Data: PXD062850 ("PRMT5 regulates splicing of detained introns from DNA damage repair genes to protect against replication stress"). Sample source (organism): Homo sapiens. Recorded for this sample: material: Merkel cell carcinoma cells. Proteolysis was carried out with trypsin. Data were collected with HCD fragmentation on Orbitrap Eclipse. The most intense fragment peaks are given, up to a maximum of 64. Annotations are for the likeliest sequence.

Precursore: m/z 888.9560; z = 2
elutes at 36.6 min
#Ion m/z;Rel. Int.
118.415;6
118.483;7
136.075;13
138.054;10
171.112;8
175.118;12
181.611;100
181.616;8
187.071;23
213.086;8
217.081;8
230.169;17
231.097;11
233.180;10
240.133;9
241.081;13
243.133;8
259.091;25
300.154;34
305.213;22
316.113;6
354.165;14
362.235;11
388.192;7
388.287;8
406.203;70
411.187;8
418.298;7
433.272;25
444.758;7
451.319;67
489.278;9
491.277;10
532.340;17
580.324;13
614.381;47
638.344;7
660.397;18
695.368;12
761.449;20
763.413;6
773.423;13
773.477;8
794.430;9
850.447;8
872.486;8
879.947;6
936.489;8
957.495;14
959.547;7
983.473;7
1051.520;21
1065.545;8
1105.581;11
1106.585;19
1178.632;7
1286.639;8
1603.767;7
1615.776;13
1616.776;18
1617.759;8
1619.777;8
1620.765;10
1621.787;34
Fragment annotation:
175.12 y1 +R
406.20 y4 +GSS
354.17 y7²⁺ +VSD
983.47 y9 +YL
1286.64 y12 +FGV
362.24 b1 +[TMTpro]-G
491.28 b2 +E
638.34 b3 +F
695.37 b4 +G
794.43 b5 +V
957.50 b6 +Y
388.19 y4-H2O
879.95 parent-H2O²⁺
136.08 imm. Y
305.21 intact tag
ID: [TMTpro]-GEFGVYLVSDGSSR, probability 99%
Error: -2.3 ppm | Intensity explained: 22% | Bond coverage: 9 of 13 | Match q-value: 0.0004 | Protein: NADH dehydrogenase [ubiquinone] iron-sulfur protein 2, mitochondrial (NDUFS2, O75306) | Position in protein: 405-418 | Organism: Homo sapiens | Neutral mass: 1775.897 Da | Order not shown by the fragments: V8-D10, G11-S13